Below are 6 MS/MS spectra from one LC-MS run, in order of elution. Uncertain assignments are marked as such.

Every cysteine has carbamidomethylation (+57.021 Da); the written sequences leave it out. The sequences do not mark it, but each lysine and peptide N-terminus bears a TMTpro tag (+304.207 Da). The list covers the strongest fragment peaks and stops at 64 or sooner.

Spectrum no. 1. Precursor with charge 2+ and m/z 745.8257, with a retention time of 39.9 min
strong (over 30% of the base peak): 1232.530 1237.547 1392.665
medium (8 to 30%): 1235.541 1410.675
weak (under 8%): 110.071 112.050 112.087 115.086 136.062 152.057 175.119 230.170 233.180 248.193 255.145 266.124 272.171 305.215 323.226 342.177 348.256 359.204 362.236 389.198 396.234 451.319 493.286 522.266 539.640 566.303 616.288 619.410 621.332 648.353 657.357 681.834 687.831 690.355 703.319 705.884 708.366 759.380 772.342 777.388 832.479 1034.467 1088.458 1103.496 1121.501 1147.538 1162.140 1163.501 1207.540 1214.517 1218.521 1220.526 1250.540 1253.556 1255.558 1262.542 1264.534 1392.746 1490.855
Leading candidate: GCVS[Phospho]SPCSPR (prob. 60%) / GCVSS[Phospho]PCSPR (prob. 30%)
From protein: RCG21437, isoform CRA_c (rCG_21437, A6J003)
What each peak is (top candidate): 112.087 (imm(R-17)) | 175.119 (y(1)) | 255.145 (y(2)-17) | 272.171 (y(2)) | 305.215 (tag ion) | 342.177 (y(3)-17) | 359.204 (y(3)) | 362.236 (b(1)) | 522.266 (b(2)) | 616.288 (y(5)) | 621.332 (b(3)) | 690.355 (b(4)-98) | 703.319 (y(6)) | 772.342 (y(7)-98) | 777.388 (b(5)-98) | 1034.467 (b(7)-98) | 1121.501 (b(8)-98)

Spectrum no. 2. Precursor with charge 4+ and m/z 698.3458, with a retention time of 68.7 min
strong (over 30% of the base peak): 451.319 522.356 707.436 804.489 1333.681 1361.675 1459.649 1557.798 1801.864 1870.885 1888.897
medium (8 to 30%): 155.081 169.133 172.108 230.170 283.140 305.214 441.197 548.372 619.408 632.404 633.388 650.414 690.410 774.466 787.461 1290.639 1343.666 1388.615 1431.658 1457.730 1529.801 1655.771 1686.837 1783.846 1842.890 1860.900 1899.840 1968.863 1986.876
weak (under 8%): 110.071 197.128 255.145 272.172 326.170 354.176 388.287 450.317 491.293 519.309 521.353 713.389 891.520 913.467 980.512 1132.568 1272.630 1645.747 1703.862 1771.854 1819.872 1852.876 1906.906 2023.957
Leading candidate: WAS[Phospho]SREETGAPVEDSPGQAK (prob. 60%) / WASS[Phospho]REETGAPVEDSPGQAK (prob. 35%)
From protein: Secretogranin-1 (Chgb, O35314)
What each peak is (top candidate): 155.081 (PG internal) | 169.133 (PV-28 internal) | 197.128 (PV internal) | 283.140 (PGQ internal) | 305.214 (tag ion) | 326.170 (PVE internal) | 354.176 (PGQA internal) | 441.197 (PVED internal) | 451.319 (y(1)) | 491.293 (b(1)) | 522.356 (y(2)) | 632.404 (y(3)-18) | 633.388 (y(3)-17) | 650.414 (y(3)) | 690.410 (y(4)-17) | 707.436 (y(4)) | 787.461 (y(5)-17) | 804.489 (y(5)) | 891.520 (y(6)) | 1132.568 (b(7)-98) | 1290.639 (b(9)-98) | 1361.675 (b(10)-98) | 1388.615 (b(9)) | 1431.658 (a(10)) | 1459.649 (b(10)) | 1557.798 (b(12)-98) | 1655.771 (b(12)) | 1686.837 (b(13)-98) | 1801.864 (b(14)-98) | 1888.897 (b(15)-98) | 1899.840 (b(14)) | 1968.863 (b(15)-18) | 1986.876 (b(15))

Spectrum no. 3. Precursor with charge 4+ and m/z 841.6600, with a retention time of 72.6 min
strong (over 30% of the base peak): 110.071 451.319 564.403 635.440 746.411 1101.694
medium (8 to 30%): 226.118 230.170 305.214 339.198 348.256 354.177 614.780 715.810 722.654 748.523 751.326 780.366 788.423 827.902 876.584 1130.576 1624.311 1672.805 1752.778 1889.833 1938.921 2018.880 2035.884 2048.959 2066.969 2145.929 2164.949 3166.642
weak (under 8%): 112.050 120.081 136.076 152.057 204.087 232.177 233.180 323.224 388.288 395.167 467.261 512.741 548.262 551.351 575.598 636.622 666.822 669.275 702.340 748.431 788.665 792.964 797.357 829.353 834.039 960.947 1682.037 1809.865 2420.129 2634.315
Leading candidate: RSES[Phospho]PTADSDASS[Phospho]LHEQPQQIAIK (prob. 50%) / RSES[Phospho]PTADSDAS[Phospho]SLHEQPQQIAIK (prob. 40%)
From protein: Microfibrillar-associated protein 3-like (Mfap3l, Q6AYP2)
What each peak is (top candidate): 110.071 (imm(H)) | 226.118 (QP internal) | 305.214 (tag ion) | 339.198 (b(3)(2+)) | 354.177 (QPQ internal) | 395.167 (HEQ internal) | 451.319 (y(1)) | 467.261 (PQQI internal) | 512.741 (b(6)-18(2+)) | 548.262 (b(7)-18(2+)) | 551.351 (y(7)(2+)) | 564.403 (y(2)) | 614.780 (b(8)(2+)) | 635.440 (y(3)) | 666.822 (b(10)-98(2+)) | 669.275 (b(15)(3+)) | 702.340 (b(11)-98(2+)) | 715.810 (b(10)(2+)) | 746.411 (b(4)-98) | 748.431 (y(10)(2+)) | 748.523 (y(4)) | 751.326 (b(11)(2+)) | 829.353 (b(13)-98(2+)) | 876.584 (y(5)) | 1101.694 (y(7)) | 1130.576 (b(8)-98) | 2164.949 (b(17)-98)

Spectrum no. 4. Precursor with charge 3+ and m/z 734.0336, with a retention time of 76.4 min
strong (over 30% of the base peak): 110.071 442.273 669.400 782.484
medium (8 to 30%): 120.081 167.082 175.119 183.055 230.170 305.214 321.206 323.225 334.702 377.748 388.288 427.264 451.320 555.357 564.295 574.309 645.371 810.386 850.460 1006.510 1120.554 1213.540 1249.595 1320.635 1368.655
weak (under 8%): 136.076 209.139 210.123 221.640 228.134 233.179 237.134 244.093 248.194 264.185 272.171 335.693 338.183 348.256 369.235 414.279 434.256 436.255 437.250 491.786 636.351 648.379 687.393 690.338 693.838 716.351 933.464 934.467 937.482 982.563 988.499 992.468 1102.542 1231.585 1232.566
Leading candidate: HLNLAENS[Phospho]SYIHVYR (prob. 90%) / HLNLAENSS[Phospho]YIHVYR (prob. 10%)
Mods: phosphorylation on S8; Calculated monoisotopic mass: 2199.0799 Da; From protein: Protein kinase C and casein kinase substrate in neurons protein 1 (Pacsin1, Q9Z0W5); Order not shown by the fragments: N7-S8
What each peak is (top candidate): 110.071 (imm(H)) | 136.076 (imm(Y)) | 175.119 (y(1)) | 209.139 (HV-28 internal) | 221.640 (b(1)(2+)) | 228.134 (LN internal) | 237.134 (HV internal) | 244.093 (EN internal) | 305.214 (tag ion) | 338.183 (y(2)) | 414.279 (a(1)) | 427.264 (b(5)(2+)) | 437.250 (y(3)) | 442.273 (b(1)) | 491.786 (b(6)(2+)) | 555.357 (b(2)) | 574.309 (y(4)) | 669.400 (b(3)) | 687.393 (y(5)) | 782.484 (b(4)) | 850.460 (y(6)) | 937.482 (y(7)) | 982.563 (b(6)) | 1006.510 (y(8)-98) | 1120.554 (y(9)-98) | 1249.595 (y(10)-98) | 1320.635 (y(11)-98)

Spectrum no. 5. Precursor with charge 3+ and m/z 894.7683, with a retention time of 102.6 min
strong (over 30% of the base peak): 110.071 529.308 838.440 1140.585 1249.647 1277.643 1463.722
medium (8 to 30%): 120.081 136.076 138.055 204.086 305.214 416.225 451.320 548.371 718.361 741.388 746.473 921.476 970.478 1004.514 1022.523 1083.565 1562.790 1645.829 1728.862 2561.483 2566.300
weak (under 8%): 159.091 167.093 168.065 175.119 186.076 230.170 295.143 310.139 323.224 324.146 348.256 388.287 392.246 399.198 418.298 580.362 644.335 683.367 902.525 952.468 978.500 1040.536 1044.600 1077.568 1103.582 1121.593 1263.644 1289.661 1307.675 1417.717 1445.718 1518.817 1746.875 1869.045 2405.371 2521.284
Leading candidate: SFGSGTELGHWVTT[Phospho]PPDIPGSR (prob. 95%)
Mods: phosphorylation on T14; Calculated monoisotopic mass: 2681.2811 Da; Order not shown by the fragments: F2-S4, G5-E7, T13-T14, P19-S21
What each peak is: 110.071 (imm(H)) | 120.081 (imm(F)) | 159.091 (imm(W)) | 175.119 (y(1)) | 305.214 (tag ion) | 310.139 (PPD internal) | 324.146 (HW internal) | 392.246 (b(1)) | 399.198 (y(4)-17) | 416.225 (y(4)) | 529.308 (y(5)) | 644.335 (y(6)) | 683.367 (b(4)) | 741.388 (y(7)) | 838.440 (y(8)) | 921.476 (y(9)-98) | 952.468 (b(7)-18) | 970.478 (b(7)) | 1022.523 (y(10)-98) | 1083.565 (b(8)) | 1121.593 (y(11)-98) | 1140.585 (b(9)) | 1249.647 (a(10)) | 1277.643 (b(10)) | 1307.675 (y(12)-98) | 1445.718 (b(11)-18) | 1463.722 (b(11)) | 1562.790 (b(12)) | 1645.829 (b(13)-18) | 1746.875 (b(14)-98)

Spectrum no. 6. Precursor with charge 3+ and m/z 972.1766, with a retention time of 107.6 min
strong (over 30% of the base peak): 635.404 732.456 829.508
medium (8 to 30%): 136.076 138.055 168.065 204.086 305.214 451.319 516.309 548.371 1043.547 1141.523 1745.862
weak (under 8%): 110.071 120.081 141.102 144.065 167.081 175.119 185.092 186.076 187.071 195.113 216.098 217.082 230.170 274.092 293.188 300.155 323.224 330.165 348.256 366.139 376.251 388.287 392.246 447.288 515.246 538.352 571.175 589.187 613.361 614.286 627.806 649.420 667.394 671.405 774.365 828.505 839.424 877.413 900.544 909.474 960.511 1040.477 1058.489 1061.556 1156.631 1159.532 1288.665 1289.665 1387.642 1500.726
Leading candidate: AAS[Phospho]PPSYTLDLGESQLAPPPSK (prob. 99%)
Mods: phosphorylation on S3; Calculated monoisotopic mass: 2913.5022 Da; Order not shown by the fragments: P4-Y7, L9-D10, G12-L16
What each peak is: 136.076 (imm(Y)) | 167.081 (PS-18 internal) | 185.092 (PS internal) | 187.071 (GE internal) | 195.113 (PP internal) | 216.098 (SQ internal) | 217.082 (ES internal) | 300.155 (LGE internal) | 305.214 (tag ion) | 330.165 (TLD internal) | 348.256 (a(1)) | 376.251 (b(1)) | 447.288 (b(2)) | 451.319 (y(1)) | 516.309 (b(3)-98) | 538.352 (y(2)) | 613.361 (b(4)-98) | 614.286 (b(3)) | 635.404 (y(3)) | 732.456 (y(4)) | 829.508 (y(5)) | 877.413 (b(6)-18) | 900.544 (y(6)) | 960.511 (b(7)-98) | 1040.477 (b(7)-18) | 1058.489 (b(7)) | 1061.556 (b(8)-98) | 1141.523 (b(8)-18) | 1159.532 (b(8)) | 1289.665 (b(10)-98) | 1387.642 (b(10)) | 1500.726 (b(11))

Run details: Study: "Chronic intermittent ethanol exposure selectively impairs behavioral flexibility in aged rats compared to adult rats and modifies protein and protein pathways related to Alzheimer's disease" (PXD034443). Taxon: Rattus norvegicus. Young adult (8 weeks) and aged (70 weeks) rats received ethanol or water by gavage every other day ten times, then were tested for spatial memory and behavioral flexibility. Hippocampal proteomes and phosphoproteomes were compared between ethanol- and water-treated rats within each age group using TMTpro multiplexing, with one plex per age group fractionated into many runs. The sample: material: hippocampus; time: aged (70 weeks old at start); extract: phosphopeptide enrichment; tmt mix: ethanol gavage and water gavage rats; fraction: 4. Proteolysis was carried out with trypsin. The experiment used Q Exactive HF as its mass spectrometer.